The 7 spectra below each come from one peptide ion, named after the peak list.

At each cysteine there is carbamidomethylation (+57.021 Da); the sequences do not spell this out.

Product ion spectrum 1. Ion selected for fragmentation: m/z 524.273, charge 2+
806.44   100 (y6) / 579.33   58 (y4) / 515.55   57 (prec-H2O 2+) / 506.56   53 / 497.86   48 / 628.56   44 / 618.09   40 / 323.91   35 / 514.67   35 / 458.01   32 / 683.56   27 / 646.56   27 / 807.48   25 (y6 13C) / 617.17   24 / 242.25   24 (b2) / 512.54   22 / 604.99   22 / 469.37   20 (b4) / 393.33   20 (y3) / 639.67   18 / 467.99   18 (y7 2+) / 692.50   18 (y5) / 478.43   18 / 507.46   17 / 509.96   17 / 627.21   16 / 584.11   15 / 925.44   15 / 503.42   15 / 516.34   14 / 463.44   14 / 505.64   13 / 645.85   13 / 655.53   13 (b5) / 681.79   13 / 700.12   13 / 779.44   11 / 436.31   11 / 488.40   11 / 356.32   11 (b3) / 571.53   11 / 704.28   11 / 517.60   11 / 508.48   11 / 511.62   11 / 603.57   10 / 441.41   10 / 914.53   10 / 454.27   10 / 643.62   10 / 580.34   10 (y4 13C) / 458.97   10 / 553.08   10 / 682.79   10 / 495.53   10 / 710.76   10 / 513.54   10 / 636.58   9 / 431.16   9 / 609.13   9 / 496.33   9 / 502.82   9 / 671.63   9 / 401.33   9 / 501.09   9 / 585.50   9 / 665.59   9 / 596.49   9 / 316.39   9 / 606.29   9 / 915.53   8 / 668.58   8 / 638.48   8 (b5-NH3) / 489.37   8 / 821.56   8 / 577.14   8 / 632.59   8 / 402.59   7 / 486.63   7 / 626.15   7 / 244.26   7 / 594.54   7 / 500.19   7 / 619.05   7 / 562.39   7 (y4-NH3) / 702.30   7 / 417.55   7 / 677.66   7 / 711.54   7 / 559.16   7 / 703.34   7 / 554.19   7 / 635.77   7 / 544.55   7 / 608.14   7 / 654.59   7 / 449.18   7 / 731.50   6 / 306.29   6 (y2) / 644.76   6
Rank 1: IQNIWSMR
Reliability: firm
Modifications: none | Molecular formula: C46H74N14O12S | Observed mass: 1046.531 Da

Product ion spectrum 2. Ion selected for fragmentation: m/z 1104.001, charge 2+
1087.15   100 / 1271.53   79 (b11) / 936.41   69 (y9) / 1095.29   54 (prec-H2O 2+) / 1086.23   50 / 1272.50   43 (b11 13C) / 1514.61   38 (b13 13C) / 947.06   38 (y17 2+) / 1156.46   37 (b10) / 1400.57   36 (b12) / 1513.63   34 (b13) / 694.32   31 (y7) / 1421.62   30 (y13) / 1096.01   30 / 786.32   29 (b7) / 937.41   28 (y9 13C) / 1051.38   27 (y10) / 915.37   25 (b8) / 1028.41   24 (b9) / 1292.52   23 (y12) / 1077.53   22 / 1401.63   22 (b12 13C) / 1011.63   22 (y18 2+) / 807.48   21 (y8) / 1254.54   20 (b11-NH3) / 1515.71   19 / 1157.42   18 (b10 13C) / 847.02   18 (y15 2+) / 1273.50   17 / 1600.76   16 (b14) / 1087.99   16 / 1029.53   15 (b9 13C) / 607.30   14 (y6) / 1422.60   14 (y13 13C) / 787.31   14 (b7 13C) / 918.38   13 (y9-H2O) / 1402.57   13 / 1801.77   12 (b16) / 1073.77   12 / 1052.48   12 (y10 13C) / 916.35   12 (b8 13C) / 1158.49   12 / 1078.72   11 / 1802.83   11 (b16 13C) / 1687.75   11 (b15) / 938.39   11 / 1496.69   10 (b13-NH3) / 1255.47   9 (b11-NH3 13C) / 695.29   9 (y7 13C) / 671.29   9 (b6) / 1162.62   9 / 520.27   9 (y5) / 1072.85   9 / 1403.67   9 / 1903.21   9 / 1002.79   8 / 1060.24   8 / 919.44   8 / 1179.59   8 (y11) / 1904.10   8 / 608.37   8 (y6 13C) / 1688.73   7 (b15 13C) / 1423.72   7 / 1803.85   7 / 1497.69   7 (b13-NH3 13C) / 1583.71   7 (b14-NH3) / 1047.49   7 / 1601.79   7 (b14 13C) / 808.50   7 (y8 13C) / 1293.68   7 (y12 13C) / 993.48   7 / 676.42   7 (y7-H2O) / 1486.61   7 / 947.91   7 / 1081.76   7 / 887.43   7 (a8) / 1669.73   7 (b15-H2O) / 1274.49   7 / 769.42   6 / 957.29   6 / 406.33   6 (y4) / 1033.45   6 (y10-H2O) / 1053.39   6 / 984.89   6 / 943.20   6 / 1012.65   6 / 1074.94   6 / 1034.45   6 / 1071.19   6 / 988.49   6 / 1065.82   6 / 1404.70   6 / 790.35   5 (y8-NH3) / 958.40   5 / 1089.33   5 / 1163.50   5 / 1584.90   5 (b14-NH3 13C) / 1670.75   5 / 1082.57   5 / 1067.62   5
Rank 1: NAEAERDELQDELSSNTTGK
Reliability: good
Modifications: none | Molecular formula: C87H143N27O40 | Observed mass: 2205.987 Da

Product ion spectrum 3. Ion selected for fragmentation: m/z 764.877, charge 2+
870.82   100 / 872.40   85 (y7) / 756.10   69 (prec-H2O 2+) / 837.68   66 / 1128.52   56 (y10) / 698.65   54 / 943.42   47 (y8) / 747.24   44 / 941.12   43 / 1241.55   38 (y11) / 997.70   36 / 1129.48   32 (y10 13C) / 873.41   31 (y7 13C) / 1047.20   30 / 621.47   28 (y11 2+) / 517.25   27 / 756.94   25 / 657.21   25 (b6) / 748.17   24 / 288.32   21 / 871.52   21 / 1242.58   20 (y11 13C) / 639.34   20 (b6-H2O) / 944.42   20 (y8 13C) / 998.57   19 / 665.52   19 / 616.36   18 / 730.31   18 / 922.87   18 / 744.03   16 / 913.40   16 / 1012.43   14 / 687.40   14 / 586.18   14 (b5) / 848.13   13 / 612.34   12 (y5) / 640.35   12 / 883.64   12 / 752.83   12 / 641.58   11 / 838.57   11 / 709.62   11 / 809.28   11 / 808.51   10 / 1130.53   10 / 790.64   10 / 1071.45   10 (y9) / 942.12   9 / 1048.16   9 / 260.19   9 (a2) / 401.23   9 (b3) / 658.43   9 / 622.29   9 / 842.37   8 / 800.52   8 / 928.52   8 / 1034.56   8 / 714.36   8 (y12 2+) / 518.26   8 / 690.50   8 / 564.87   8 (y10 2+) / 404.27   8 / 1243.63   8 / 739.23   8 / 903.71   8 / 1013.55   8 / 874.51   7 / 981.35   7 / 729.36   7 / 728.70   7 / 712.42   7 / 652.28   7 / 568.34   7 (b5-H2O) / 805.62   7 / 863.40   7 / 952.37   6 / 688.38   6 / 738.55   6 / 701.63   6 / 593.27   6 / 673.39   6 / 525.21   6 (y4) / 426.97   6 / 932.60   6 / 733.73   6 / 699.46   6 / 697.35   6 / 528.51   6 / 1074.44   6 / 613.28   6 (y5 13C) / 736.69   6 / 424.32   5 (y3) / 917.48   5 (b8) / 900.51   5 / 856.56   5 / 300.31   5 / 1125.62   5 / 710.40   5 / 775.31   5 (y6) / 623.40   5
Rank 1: TWLGQAPYSTYNK
Reliability: firm
Modifications: none | Molecular formula: C71H101N17O21 | Observed mass: 1527.739 Da

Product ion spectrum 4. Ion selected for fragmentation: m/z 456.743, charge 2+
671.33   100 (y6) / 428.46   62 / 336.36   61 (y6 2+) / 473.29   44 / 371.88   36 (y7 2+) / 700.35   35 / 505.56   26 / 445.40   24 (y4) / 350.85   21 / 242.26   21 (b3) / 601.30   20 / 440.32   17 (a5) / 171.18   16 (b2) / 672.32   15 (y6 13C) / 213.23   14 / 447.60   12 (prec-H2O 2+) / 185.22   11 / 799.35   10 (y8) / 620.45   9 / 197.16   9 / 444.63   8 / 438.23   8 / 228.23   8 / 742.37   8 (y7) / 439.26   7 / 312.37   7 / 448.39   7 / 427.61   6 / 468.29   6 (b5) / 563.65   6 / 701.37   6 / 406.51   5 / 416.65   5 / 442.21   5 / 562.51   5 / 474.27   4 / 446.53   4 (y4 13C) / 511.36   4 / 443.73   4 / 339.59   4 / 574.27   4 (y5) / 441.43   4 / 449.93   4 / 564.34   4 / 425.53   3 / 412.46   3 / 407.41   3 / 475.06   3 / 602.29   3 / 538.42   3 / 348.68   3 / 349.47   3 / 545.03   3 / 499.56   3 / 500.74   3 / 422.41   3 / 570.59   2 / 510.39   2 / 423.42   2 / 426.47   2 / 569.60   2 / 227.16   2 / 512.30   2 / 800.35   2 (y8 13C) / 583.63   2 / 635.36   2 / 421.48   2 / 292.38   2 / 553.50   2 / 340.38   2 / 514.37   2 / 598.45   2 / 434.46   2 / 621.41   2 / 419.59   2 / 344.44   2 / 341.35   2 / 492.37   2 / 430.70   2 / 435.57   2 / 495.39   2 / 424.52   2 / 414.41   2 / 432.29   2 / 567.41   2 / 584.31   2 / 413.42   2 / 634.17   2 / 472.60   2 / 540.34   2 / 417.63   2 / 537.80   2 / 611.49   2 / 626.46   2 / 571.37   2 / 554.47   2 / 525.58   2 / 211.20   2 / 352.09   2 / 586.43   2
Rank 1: LGAPEPSNK
Reliability: firm
Modifications: none | Molecular formula: C39H65N11O14 | Observed mass: 911.471 Da

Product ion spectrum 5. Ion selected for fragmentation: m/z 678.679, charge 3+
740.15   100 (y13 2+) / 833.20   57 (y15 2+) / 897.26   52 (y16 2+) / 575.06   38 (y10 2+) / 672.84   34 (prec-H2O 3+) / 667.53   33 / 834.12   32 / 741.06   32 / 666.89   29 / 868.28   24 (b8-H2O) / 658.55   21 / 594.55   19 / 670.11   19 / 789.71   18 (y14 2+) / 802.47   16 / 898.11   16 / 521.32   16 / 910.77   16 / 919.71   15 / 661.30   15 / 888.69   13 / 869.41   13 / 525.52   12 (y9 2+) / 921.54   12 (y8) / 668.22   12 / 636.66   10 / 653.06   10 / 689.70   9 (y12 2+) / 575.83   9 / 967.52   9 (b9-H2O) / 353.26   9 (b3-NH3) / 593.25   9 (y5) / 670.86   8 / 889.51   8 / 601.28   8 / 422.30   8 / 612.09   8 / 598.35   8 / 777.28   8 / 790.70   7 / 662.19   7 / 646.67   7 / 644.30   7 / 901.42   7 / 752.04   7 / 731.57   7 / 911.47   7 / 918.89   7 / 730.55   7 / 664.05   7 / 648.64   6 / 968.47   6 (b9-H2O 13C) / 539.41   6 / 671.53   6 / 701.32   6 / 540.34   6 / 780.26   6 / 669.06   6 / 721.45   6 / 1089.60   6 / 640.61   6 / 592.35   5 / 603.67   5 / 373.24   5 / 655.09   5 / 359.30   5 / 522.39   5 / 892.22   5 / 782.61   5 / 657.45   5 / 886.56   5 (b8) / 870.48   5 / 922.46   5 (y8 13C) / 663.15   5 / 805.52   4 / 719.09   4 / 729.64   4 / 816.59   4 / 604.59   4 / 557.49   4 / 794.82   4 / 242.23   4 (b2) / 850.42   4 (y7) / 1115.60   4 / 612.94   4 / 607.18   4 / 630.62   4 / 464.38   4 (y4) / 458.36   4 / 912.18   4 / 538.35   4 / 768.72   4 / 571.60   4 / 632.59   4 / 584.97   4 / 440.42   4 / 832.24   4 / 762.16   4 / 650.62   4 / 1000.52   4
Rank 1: QIQSVTNDVKAEQEMVSK
Reliability: firm
Modifications: none | Molecular formula: C84H144N24O32S | Observed mass: 2033.015 Da

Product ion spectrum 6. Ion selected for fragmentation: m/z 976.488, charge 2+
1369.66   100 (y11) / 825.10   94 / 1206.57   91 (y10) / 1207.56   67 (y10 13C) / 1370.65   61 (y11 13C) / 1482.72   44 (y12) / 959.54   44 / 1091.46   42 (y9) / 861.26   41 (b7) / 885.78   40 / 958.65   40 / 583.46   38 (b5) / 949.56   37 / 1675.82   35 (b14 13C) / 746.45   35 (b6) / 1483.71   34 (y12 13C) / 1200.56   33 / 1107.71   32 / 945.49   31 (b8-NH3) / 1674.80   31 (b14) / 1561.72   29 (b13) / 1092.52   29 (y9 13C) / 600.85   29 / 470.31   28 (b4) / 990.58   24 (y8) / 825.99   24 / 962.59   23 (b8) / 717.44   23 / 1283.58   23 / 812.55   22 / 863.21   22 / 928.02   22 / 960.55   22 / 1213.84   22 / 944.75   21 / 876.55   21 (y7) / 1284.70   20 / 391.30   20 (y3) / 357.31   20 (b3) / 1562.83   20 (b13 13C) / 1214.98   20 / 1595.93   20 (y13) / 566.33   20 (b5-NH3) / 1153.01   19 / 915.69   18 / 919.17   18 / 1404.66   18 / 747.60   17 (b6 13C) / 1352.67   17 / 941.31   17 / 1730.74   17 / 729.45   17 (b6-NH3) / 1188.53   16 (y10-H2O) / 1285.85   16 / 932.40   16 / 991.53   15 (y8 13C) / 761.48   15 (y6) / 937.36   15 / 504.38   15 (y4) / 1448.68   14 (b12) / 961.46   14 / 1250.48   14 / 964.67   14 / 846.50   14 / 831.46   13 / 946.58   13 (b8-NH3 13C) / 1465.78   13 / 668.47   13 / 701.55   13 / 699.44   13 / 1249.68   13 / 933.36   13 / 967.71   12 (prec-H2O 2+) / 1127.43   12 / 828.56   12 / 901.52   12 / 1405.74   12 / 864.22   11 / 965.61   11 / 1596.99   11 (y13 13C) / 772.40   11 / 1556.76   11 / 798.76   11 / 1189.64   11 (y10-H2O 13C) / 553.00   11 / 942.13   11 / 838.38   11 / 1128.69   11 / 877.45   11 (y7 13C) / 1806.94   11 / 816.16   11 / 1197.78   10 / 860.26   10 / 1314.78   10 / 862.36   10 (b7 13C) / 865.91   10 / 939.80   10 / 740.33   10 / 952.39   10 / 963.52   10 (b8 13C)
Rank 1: NIEILYDTNDQELIMK
Reliability: firm
Modifications: none | Molecular formula: C85H138N20O30S | Observed mass: 1950.961 Da

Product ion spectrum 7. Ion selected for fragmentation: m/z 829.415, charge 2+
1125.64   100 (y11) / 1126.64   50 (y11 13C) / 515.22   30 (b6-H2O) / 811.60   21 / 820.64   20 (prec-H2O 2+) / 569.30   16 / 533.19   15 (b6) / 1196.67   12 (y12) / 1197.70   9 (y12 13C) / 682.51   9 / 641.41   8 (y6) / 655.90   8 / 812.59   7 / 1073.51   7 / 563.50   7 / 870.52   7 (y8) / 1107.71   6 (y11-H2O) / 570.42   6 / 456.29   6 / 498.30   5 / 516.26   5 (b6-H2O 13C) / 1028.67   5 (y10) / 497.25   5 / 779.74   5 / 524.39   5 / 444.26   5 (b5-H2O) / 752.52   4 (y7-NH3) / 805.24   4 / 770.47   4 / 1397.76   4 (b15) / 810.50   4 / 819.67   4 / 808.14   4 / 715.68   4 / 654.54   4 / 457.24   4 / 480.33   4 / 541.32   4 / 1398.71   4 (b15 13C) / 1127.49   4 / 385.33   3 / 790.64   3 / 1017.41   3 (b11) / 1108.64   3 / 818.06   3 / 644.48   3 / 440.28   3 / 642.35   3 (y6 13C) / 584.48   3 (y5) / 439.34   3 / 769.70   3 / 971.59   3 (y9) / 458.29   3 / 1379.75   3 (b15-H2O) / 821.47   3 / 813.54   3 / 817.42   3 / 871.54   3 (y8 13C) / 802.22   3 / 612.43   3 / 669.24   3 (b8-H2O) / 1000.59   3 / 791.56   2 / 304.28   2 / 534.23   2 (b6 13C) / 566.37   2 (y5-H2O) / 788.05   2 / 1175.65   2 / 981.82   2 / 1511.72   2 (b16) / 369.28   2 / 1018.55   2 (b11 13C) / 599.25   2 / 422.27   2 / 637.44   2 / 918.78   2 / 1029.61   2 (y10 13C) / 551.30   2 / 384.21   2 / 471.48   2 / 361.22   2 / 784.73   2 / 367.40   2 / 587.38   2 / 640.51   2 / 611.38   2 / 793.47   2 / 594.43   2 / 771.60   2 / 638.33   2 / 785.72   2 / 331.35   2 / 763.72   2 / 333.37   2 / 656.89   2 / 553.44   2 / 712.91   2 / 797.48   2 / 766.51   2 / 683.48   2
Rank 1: MGDGTAPGTTQGPLINK
Reliability: firm
Modifications: none | Molecular formula: C69H116N20O25S | Observed mass: 1656.815 Da

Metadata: Organism(s): Magallana gigas. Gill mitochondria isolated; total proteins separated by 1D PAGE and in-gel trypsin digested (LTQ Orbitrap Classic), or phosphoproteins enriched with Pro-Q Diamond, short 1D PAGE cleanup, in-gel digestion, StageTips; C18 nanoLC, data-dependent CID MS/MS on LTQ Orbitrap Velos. Enzyme used for proteolysis: trypsin. Fragment m/z values are accurate only to about 0.5.